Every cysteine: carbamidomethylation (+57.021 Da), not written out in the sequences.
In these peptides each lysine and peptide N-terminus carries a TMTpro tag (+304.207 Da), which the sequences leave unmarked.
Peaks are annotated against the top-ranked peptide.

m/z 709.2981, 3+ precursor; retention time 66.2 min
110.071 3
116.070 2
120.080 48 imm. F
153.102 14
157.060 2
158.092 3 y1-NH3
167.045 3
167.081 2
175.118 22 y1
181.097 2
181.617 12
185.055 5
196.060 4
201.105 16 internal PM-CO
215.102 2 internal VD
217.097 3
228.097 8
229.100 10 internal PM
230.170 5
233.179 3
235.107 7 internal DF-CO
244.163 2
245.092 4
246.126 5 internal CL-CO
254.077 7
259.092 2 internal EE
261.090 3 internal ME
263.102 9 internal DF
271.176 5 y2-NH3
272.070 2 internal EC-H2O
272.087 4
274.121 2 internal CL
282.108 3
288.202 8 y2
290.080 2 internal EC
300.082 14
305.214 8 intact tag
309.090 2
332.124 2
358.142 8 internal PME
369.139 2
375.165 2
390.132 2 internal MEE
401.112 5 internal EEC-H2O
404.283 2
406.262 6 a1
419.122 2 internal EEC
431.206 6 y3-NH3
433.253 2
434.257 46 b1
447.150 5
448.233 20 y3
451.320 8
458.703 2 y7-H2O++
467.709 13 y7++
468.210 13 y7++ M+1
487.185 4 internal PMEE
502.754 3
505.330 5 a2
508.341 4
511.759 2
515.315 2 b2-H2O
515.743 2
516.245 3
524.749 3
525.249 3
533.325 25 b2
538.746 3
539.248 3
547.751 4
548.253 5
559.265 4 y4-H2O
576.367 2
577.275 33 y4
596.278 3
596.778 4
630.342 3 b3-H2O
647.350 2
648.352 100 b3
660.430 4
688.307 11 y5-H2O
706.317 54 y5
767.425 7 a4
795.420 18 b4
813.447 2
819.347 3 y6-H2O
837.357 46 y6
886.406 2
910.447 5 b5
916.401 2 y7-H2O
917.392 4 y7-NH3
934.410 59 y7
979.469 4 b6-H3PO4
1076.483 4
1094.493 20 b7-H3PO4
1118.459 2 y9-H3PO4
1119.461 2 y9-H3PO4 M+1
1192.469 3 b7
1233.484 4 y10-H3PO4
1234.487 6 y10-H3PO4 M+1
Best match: EVDFDS[Phospho]DPMEECLR
Confidence in the match: firm
Other contenders: nothing close
Modified residues: phosphorylation on S6; Formula: C79[13C]7H134N19[15N]2O35PS2; Error: +0.9 ppm; Matched intensity: 79%; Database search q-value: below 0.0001; Protein match: RNA exonuclease 1 homolog (REXO1, Q8N1G1); Residues: 605-618; Taxon: Homo sapiens; Observed mass: 2124.872 Da

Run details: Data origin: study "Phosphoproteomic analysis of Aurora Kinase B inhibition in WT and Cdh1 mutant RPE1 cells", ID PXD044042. Organism: Homo sapiens. Sample conditions: strain: RPE1; material: cells; tmt mix: wild type and Cdh1 mutant, barasertib and untreated. enzyme=trypsin. Tandem mass spectra were obtained on Orbitrap Eclipse by means of HCD fragmentation.